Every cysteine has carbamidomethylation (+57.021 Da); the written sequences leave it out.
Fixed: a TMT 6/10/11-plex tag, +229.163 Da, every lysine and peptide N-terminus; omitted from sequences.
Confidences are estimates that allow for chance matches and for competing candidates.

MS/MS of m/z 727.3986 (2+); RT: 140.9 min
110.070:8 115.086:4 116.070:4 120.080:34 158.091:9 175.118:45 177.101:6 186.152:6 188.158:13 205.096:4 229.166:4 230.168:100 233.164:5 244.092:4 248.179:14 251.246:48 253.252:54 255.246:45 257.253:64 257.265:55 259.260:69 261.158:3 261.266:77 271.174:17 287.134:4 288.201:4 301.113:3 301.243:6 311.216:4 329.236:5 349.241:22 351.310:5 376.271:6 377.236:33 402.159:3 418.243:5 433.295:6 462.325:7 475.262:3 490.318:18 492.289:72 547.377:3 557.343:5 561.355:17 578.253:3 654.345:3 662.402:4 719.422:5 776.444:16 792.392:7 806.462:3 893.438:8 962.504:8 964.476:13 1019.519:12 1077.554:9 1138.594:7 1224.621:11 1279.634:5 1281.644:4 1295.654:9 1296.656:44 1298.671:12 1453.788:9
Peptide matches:
  FLATGGADGFLR, confident
Modifications: only the fixed ones
Formula: C64[13C]4H105N16[15N]O18
Explained intensity: 43%
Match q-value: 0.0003
Source protein: Prolactin regulatory element-binding protein (MGAL_10B048818, A0A8B6C154)
Peak labels:
- y1 +R, 175.118
- y2 +L, 288.201
- y4 +GF, 492.289
- y8, 792.392
- y9 +T, 893.438
- y10 +A, 964.476
- y11 +L, 1077.554
- b1 +F, 377.236
- b2 +L, 490.318
- b3 +A, 561.355
- b4 +T, 662.402
- b5 +G, 719.422
- b6 +G, 776.444
- b8 +AD, 962.504
- b9 +G, 1019.519
- y1-NH3, 158.091
- y2-NH3, 271.174
- y3-NH3, 418.243
- y4-NH3, 475.262
- a1, 349.241
- a2, 462.325
- p, 1453.788
- internal GAD, 244.092
- internal ATGG, 287.134
- internal GGAD, 301.113
- immonium F, 120.080
- intact tag, 230.168

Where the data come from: Organism(s): Mytilus galloprovincialis. Sample details: material: oocytes; multiplexed conditions: seawater control, DMSO 1.5 M, ethylene glycol 1.5 M, each cryoprotectant with flash freezing or monitored slow freezing; fraction: 7. Protease used: trypsin. Acquisition instrument: LTQ Orbitrap Elite.